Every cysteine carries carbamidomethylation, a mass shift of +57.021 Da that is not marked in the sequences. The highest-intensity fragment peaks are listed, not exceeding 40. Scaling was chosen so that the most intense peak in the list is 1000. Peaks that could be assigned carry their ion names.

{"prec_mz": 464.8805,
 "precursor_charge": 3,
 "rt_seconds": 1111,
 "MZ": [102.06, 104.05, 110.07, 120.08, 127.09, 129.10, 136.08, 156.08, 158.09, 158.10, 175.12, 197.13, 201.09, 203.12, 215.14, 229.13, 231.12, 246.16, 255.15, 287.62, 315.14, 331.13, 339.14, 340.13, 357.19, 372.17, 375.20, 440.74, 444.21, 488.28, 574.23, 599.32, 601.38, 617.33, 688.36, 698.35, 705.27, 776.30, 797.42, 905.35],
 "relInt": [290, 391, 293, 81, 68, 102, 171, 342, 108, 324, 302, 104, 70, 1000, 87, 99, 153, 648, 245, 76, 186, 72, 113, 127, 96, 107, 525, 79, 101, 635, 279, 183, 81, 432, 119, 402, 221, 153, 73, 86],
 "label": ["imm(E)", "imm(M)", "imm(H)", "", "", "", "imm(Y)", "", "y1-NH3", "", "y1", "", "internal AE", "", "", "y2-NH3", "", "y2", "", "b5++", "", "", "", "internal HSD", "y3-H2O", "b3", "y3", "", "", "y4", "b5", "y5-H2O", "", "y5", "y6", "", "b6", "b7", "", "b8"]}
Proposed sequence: YAHSDMAELEAR
Confidence: 0.99
Modified residues: none; Elemental formula: C58H89N17O21S; Calculated monoisotopic mass: 1391.6140 Da; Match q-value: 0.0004; From protein: 2-amino-3-ketobutyrate coenzyme A ligase (kbl, A0A0S4KTX8); Location: 153-164; Organism: Candidatus Nitrospira

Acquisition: This one is from Candidatus Nitrospira inopinata. Digested with trypsin. Run on Q Exactive HF, fragmented with HCD.